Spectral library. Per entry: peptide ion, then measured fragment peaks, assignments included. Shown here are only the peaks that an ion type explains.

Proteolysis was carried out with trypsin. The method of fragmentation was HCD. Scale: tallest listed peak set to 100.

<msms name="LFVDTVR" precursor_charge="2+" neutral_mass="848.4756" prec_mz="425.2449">
<mzs>158.092 173.129 175.119 187.107 201.123 215.103 233.165 257.160 261.160 274.187 298.140 316.151 375.234 473.236 490.262 571.318 572.309 589.330 736.398</mzs>
<intensities>2 2 17 1 3 1 53 2 15 2 2 5 38 2 36 2 6 100 41</intensities>
<annotation>"y_1-NH3+" "TV-CO internal" "y_1+" "VD-CO internal" "TV internal" "VD internal" "a_2+" "y_2-NH3+" "b_2+" "y_2+" "VDT-H2O internal" "VDT internal" "y_3+" "y_4-NH3+" "y_4+" "y_5-H2O+" "y_5-NH3+" "y_5+" "y_6+"</annotation>
</msms>
Assignment confidence: very strong

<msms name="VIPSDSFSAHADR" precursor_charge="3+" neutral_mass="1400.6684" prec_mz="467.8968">
<mzs>157.097 167.081 175.119 185.092 185.165 203.066 213.159 290.098 300.119 361.183 387.151 397.180 397.514 498.243 546.741 569.281 595.267 656.311 803.376 890.417 1005.444 1092.462</mzs>
<intensities>29 23 45 19 100 19 29 11 19 33 10 21 30 34 20 29 25 83 33 33 36 53</intensities>
<annotation>"PS-CO internal" "PS-H2O internal" "y_1+" "PS internal" "a_2+" "SD internal" "b_2+" "SDS internal" "PSD internal" "y_3+" "PSDS internal" "y_11+++" "y_11+++ iso1" "y_4+" "y_10++" "y_5+" "y_11++" "y_6+" "y_7+" "y_8+" "y_9+" "y_10+"</annotation>
</msms>
Assignment confidence: very strong

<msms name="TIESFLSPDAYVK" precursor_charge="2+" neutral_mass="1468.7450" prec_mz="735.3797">
<mzs>147.112 187.144 197.129 199.071 207.112 213.086 215.139 217.082 235.107 243.133 246.181 284.122 344.181 371.156 409.245 413.208 447.185 480.281 546.253 692.360 779.394 892.479 1039.551 1126.574 1237.604 1255.616</mzs>
<intensities>4 100 4 4 2 4 32 2 2 2 2 8 7 6 8 6 8 15 9 38 44 28 12 22 6 25</intensities>
<annotation>"y_1+" "a_2+" "b_2-H2O+" "ES-H2O internal" "SF-CO internal" "PD internal" "b_2+" "ES internal" "SF internal" "IE internal" "y_2+" "PDA internal" "b_3+" "SPDA internal" "y_3+" "b_4-H2O+" "PDAY internal" "y_4+" "PDAYV internal" "y_6+" "y_7+" "y_8+" "y_9+" "y_10+" "y_11-H2O+" "y_11+"</annotation>
</msms>
Assignment confidence: very strong